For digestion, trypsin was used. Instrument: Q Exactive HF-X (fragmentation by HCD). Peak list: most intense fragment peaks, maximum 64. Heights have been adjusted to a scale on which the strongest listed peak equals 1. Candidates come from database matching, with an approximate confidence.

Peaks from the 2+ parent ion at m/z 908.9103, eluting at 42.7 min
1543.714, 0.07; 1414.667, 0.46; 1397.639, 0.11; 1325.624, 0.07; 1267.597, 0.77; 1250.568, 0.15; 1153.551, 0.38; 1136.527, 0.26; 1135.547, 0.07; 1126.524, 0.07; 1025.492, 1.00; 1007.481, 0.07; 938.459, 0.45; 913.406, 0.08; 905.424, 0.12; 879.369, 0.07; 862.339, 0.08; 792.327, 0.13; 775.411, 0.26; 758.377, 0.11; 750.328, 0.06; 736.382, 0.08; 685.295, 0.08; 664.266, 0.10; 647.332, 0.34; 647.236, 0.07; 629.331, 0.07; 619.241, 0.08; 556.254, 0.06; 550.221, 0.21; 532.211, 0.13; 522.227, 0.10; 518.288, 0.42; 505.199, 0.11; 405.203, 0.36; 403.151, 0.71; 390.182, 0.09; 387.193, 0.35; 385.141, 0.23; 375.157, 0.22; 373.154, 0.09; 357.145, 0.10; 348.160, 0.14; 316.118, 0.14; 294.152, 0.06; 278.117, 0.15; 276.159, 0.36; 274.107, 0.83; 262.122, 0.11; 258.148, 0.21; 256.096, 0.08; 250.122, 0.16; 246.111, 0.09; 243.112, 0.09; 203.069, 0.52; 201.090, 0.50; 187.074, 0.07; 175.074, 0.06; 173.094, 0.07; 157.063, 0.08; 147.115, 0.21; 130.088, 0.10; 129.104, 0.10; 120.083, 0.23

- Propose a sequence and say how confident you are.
  SDAEFNQSYQELEEK
Reliability: high, 99%

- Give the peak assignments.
  immonium F: 120.083
y1-H2O: 129.104
y1-NH3: 130.088
y1: 147.115
AE-CO internal: 173.094
a2: 175.074
DA internal: 187.074
AE internal: 201.090
b2: 203.069
NQ internal: 243.112
a3: 246.111
b3-H2O: 256.096
y2-H2O: 258.148
FN internal: 262.122
b3: 274.107
y2: 276.159
DAE internal: 316.118
AEF internal: 348.160
a4: 375.157
b4-H2O: 385.141
y3-H2O: 387.193
FNQ internal: 390.182
b4: 403.151
y3: 405.203
y4: 518.288
a5: 522.227
b5-H2O: 532.211
b5: 550.221
b6-NH3: 647.236
y5: 647.332
b6: 664.266
b7: 792.327
b8-NH3: 862.339
y7: 938.459
y8-H2O: 1007.481
y8: 1025.492
y9-H2O: 1135.547
y9-NH3: 1136.527
y9: 1153.551
y10-NH3: 1250.568
y10: 1267.597
y11-NH3: 1397.639
y11: 1414.667
y12: 1543.714

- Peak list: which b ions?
  b2, b3, b4, b5, b6 and b7.

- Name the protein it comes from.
  Oligopeptidase F (pepF, A0AAW9K0X3, Carnobacterium maltaromaticum), residues 27 to 41.

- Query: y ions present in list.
  y1, y2, y3, y4, y5, y7, y8, y9, y10, y11 and y12.